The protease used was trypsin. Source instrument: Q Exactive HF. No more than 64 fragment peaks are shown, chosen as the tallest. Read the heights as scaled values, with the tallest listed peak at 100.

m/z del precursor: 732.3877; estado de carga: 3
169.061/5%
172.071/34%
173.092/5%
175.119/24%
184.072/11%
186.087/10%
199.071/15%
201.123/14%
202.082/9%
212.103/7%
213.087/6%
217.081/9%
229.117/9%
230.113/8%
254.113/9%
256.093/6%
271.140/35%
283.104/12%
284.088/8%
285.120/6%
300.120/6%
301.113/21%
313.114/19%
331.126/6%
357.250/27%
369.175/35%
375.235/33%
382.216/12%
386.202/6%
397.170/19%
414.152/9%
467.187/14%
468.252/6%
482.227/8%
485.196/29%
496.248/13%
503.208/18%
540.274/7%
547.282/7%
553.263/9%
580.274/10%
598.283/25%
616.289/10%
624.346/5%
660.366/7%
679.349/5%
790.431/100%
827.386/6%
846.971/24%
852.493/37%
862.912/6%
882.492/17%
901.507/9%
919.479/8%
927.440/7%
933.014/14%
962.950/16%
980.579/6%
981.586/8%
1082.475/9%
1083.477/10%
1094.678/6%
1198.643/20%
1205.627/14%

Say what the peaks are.
y1: 175.119
y3: 375.235
y5: 547.282
y6: 660.366
y8: 901.507
y11: 1198.643
y15^2: 790.431
y16^2: 846.971
y17^2: 882.492
y18^2: 933.014
b3: 202.082
b4: 331.126
b6: 503.208
b7: 616.289
y7-17^2: 386.202
b3-18: 184.072
b4-18: 313.114
b6-18: 485.196
b7-18: 598.283
int(TA): 173.092
int(SE-18): 199.071
int(TV): 201.123
int(SE): 217.081
int(PAGR): 382.216

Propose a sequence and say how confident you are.
GGSETALPAGRPAELQIGDTVR (0.99)

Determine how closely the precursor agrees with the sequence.
The calculated m/z is 732.3853, so the error is +3.2 ppm.

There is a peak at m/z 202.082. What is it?
The peak at m/z 202.082 is the ion b3, which here means the first 3 residues (GGS), charge 1+.

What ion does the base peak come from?
You are looking at y15^2 at m/z 790.431, which corresponds to the last 15 residues (PAGRPAELQIGDTVR), charge 2+.